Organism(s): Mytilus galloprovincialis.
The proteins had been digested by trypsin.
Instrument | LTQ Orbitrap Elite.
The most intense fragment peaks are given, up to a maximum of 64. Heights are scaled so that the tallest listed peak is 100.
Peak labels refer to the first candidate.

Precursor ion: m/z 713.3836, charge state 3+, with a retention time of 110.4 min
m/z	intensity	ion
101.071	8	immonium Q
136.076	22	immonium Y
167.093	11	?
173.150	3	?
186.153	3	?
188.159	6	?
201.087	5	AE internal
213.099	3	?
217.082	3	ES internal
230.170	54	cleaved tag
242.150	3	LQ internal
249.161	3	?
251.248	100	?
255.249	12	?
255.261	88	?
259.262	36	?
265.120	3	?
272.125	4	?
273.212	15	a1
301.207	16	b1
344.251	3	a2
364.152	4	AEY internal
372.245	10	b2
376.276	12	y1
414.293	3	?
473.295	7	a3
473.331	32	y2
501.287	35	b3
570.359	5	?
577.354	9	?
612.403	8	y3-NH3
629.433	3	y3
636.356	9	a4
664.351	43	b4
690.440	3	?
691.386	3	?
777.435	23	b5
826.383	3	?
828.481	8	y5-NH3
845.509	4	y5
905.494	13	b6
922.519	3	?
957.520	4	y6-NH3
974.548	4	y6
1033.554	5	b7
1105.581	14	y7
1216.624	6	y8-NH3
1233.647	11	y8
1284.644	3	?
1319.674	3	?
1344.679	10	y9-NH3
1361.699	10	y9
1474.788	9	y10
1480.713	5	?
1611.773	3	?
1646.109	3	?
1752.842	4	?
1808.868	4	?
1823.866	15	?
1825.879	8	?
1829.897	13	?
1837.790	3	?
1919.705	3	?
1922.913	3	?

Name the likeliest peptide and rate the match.
[+229.1629]-AAEYLQQMESERPK[+229.1629]
Estimated probability: 99%